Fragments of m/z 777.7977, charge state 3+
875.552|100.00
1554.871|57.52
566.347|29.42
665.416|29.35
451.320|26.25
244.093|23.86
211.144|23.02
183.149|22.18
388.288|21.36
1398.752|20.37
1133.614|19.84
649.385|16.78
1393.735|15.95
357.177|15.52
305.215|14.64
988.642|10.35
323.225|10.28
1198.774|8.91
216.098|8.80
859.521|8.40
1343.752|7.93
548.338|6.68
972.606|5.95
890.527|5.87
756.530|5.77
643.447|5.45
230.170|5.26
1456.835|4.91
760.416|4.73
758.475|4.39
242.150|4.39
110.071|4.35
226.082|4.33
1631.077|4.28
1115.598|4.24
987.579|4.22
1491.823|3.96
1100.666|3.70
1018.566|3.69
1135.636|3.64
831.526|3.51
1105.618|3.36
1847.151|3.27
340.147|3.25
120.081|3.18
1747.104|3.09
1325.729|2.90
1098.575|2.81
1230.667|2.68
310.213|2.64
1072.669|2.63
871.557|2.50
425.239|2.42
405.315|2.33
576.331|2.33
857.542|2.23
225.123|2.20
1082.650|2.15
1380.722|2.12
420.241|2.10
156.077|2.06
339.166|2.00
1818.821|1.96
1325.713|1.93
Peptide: NELQTDK[TMTpro]PIIPLVDK[TMTpro]
Estimated confidence: secure
Modifications: a TMTpro tag on K7 and a TMTpro tag on K15 | Precursor error: +0.3 ppm | Intensity explained: 67% | Bonds covered: 11 of 14 | Order not fixed by the main ion series: N1-E2, T5-D6, P11-L12
Annotation: 875.552 [y5], 566.347 [y2], 665.416 [y3], 451.320 [y1], 244.093 [b2], 211.144 [internal-PI], 183.149 [internal-PI-CO], 1133.614 [b7], 649.385 [internal-TDK[TMTpro]], 357.177 [b3], 305.215 [tag ion], 988.642 [y6], 1198.774 [y8], 216.098 [a2], 1343.752 [b9], 548.338 [y2-H2O], 756.530 [internal-K[TMTpro]PII], 643.447 [internal-K[TMTpro]PI], 1456.835 [b10], 758.475 [internal-DK[TMTpro]PI], 242.150 [internal-LQ], 226.082 [b2-H2O], 1631.077 [y9], 1115.598 [b7-H2O], 1100.666 [y14-NH3 2+], 1105.618 [a7], 1847.151 [y11], 340.147 [b3-NH3], 1325.729 [b9-H2O], 1230.667 [b8], 310.213 [internal-PLV], 425.239 [internal-PLVD], 857.542 [y5-H2O], 339.166 [b3-H2O]

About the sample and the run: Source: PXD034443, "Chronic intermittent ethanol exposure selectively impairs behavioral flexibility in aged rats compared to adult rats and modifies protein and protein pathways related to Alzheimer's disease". Organism(s): Rattus norvegicus. Recorded for this sample: material: hippocampus; time: young adult (8 weeks old at start); tmt mix: ethanol gavage and water gavage rats; fraction: 1. The proteins were cleaved with trypsin. The instrument in this experiment was Q Exactive HF.